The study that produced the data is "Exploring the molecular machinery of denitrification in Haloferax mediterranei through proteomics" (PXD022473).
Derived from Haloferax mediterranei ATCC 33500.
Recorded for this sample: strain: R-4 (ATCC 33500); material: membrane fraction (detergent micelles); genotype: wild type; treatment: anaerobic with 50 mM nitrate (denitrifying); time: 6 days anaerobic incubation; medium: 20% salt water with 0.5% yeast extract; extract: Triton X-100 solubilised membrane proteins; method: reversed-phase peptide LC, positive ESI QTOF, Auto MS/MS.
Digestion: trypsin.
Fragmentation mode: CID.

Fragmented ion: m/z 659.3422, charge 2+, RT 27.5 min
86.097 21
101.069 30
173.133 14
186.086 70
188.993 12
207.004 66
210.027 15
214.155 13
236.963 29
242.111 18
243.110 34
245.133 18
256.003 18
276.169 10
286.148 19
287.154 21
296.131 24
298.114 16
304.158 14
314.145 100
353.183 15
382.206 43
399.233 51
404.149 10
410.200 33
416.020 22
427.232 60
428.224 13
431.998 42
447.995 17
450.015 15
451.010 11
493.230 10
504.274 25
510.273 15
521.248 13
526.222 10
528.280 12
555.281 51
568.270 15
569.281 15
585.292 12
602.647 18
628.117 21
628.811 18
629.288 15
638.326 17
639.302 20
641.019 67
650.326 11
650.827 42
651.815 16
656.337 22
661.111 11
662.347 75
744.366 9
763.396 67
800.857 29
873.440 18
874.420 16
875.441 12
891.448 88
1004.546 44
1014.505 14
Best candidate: AGGQIQTGTSIER, firm
Mass error: +1.1 ppm; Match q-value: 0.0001; Protein's organism: Haloferax mediterranei; Residues whose order the peaks leave open: A1-G3, G8-T9, S10-I11, E12-R13
Peak identities: 314.145: b(4), 891.448: y(8), 662.347: y(6), 186.086: b(3), 763.396: y(7), 427.232: b(5), 399.233: y(3)-H2O, 555.281: b(6), 1004.546: y(9), 382.206: y(7) 2+, 650.827: precursor-NH3 2+, 243.110: internal-GGQ, 410.200: b(5)-NH3, 101.069: a(2), 504.274: y(4), 296.131: b(4)-H2O, 656.337: b(7), 86.097: L/I immonium, 639.302: b(7)-NH3, 286.148: y(2)-H2O, 873.440: y(8)-H2O, 638.326: b(7)-H2O, 874.420: y(8)-NH3, 1014.505: b(11), 304.158: y(2), 650.326: precursor-H2O 2+